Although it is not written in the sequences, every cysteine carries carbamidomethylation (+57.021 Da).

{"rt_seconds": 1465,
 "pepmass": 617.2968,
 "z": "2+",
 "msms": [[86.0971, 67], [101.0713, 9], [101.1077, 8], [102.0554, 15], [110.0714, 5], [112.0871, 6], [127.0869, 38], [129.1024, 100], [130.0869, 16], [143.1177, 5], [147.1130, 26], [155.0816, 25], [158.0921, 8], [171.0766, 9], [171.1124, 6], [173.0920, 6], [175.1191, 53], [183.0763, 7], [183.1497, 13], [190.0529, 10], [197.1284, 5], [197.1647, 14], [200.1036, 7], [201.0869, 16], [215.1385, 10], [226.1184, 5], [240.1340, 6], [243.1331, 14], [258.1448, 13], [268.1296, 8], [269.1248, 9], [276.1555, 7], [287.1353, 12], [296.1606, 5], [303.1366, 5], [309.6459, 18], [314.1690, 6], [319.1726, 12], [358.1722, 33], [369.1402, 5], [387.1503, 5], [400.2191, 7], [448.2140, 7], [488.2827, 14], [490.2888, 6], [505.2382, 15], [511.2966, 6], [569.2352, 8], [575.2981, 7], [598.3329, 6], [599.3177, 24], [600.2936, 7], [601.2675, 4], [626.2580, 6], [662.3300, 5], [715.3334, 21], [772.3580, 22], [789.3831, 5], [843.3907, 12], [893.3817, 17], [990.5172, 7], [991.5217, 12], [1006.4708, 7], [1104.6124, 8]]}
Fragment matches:
ion	m/z
y1	175.1191
y8-NH3	772.3580
b2	201.0869
y5	505.2382
a1	102.0554
y3	319.1726
y1-NH3	158.0921
b2-H2O	183.0763
b5	600.2936
y4	448.2140
a2	173.0920
imm. R-NH3	112.0871
y8	789.3831
Peptide call: EAGWRAGGESGR isolated at M+1
P(correct): 90%
Other possibilities: (ac)-M(ox)LAAGVGGQSER (5%)
More than one peptide fits the precursor and some of the fragments.
Calculated mass: 1231.5694 Da
Share of listed intensity explained: 20%
Bond coverage: 7 of 11
Measured neutral mass: 1232.579 Da (M+1 peak)
Residues the ladder does not order: E1-A2, G3-W4, A6-G7, S10-G11

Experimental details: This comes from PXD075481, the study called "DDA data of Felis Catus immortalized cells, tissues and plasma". This one is from Felis catus. Sample details: material: brain tissue; health: healthy. The protease here was trypsin. The peptide ions were fragmented by HCD; the mass spectrometer was Q Exactive HF.